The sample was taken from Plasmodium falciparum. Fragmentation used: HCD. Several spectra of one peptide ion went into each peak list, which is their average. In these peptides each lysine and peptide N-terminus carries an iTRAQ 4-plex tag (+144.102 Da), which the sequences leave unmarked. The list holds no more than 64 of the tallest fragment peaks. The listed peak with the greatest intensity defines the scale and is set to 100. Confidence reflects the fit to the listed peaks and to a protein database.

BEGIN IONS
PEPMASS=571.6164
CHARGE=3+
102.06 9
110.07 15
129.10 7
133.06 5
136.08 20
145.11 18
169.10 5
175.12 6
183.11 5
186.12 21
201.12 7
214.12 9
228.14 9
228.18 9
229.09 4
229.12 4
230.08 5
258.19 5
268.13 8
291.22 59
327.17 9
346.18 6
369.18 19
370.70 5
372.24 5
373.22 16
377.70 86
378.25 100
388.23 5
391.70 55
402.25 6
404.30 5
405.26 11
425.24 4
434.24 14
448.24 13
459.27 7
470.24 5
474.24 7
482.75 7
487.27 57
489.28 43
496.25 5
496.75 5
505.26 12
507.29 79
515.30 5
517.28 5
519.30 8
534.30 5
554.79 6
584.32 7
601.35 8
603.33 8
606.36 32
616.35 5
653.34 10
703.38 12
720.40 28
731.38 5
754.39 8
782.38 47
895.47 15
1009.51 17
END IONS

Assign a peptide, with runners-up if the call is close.
IDNPS[Phospho]EINVESK (0.99)

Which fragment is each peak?
mz,ion
102.06,imm(E)
145.11,intact tag
186.12,int(NV-CO)
201.12,int(VE-CO)
214.12,int(NV)
228.14,int(IN)
229.12,int(VE)
230.08,int(DN)
258.19,b1
291.22,y1
373.22,b2
378.25,y2
459.27,a3
470.24,b3-NH3
487.27,b3
489.28,y3-H2O
507.29,y3
584.32,b4
606.36,y4
653.34,b5-H3PO4
703.38,y5-NH3
720.40,y5
782.38,b6-H3PO4
895.47,b7-H3PO4
1009.51,b8-H3PO4

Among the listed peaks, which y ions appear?
y1, y2, y3, y4 and y5.

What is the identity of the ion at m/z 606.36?
That peak, m/z 606.36, is y4: the last 4 residues (VESK), charge 1+.